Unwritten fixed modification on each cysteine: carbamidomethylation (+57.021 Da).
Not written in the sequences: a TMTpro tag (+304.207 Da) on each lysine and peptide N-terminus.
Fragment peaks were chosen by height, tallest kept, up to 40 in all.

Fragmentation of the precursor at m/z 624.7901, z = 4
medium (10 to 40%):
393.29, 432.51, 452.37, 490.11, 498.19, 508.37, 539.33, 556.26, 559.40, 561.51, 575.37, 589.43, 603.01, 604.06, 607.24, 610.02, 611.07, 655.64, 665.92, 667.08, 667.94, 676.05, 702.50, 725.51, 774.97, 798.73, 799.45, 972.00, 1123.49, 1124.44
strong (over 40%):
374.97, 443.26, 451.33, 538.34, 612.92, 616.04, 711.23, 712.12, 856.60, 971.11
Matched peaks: 393.29 (y6++), 443.26 (y3), 490.11 (b2 or y12+++), 538.34 (y4-H2O), 539.33 (y4-H2O iso1), 556.26 (y4), 665.92 (y11++), 725.51 (b10++), 774.97 (b17+++), 798.73 (b11++), 856.60 (b12++), 971.11 (b14++)
Possible identities: {"GQYNFDHPDAFDNDLMHR": "99%"}
Precursor mass error: +2.6 ppm
Bonds covered: 7 of 17
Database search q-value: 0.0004
Protein match: Uridine-cytidine kinase 1 (UCK1, Q9HA47)
Residues: 82-99
Species: Homo sapiens
Neutral mass: 2495.131 Da
Order not shown by the fragments: G1-H7, P8-A10, N13-D14, M16-H17

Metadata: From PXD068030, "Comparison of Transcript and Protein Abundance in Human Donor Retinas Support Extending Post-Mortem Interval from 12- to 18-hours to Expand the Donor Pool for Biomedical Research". Sample: Homo sapiens. Recorded for this sample: material: retina (macular punch inferior to fovea); mixed in multiplex: post-mortem interval 12 h and 18 h, 7 donors; fraction: high pH fraction 20% acetonitrile. Peptides were produced with trypsin as the protease. Spectra from Orbitrap Eclipse, fragmentation method CID. Fragments were measured at unit resolution, so match them within 0.5 m/z.